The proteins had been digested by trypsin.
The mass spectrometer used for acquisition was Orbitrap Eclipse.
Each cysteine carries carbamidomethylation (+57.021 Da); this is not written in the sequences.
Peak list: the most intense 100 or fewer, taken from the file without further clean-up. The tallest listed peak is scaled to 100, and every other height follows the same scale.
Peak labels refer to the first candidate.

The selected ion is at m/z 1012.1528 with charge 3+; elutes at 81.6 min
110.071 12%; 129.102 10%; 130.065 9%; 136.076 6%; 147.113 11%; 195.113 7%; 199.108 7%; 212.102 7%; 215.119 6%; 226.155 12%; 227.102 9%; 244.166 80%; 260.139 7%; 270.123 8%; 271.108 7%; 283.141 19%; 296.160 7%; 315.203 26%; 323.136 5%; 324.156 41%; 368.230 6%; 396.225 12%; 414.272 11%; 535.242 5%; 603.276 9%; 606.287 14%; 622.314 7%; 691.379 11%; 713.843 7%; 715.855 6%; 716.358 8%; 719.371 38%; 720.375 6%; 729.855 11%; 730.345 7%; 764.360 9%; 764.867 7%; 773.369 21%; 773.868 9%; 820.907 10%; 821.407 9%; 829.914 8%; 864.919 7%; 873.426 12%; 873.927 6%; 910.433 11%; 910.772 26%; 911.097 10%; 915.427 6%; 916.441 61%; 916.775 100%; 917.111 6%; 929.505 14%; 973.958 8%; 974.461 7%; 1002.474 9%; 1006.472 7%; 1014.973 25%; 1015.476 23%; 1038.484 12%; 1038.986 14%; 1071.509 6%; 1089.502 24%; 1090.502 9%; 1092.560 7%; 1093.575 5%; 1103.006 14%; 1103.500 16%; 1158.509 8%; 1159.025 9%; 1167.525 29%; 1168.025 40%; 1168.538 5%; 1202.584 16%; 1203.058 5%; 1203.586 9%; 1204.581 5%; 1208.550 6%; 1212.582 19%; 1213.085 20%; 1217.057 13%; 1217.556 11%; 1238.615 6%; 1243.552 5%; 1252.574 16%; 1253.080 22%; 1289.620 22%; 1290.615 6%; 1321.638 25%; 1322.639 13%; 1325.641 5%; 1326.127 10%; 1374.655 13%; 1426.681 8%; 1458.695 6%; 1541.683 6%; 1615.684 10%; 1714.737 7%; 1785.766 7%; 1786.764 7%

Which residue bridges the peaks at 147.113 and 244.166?
Gap of 97.053 observed, consistent with residue mass 97.053 for proline (P).

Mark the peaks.
| m/z | ion |
|---|---|
| 147.113 | y1 +K |
| 244.166 | y2 +P |
| 315.203 | y3 +A |
| 414.272 | y4 +V |
| 915.427 | y8 |
| 1002.474 | y9 +S |
| 1089.502 | y10 +S |
| 1202.584 | y11 +L |
| 1289.620 | y12 +S |
| 1426.681 | y13 +H |
| 713.843 | y13(2+) |
| 1541.683 | y14 +D |
| 1014.973 | y18(2+) |
| 1071.509 | y19(2+) +L |
| 1212.582 | y22(2+) +PNA |
| 1325.641 | y24(2+) +PE |
| 916.441 | y25(3+) +P |
| 873.426 | b15(2+) |
| 129.102 | y1-H2O |
| 226.155 | y2-H2O |
| 270.123 | b2-H2O |
| 864.919 | b15-NH3(2+) |
| 260.139 | a2 |
| 1006.472 | prec-NH3(3+) |
| 283.141 | internal PNA |
| 296.160 | internal TPP |
| 324.156 | internal PPE |
| 396.225 | internal PNAL |
| 603.276 | internal PLYND |
| 606.287 | internal PPEPNA |
| 622.314 | internal PEPNAL |
| 110.071 | imm(H) |
| 136.076 | imm(Y) |
| 873.927 | b15(2+)+i |
| 916.775 | y25(3+)+i |
| 917.111 | y25(3+)+2i |
| 1015.476 | y18(2+)+i |
| 1090.502 | y10+i |
| 1203.586 | y11+i |
| 1204.581 | y11+2i |
| 1213.085 | y22(2+)+i |
| 1290.615 | y12+i |

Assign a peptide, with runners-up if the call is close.
1. WTPPEPNALPLYNDHSLSSNEEEVAPK (99%)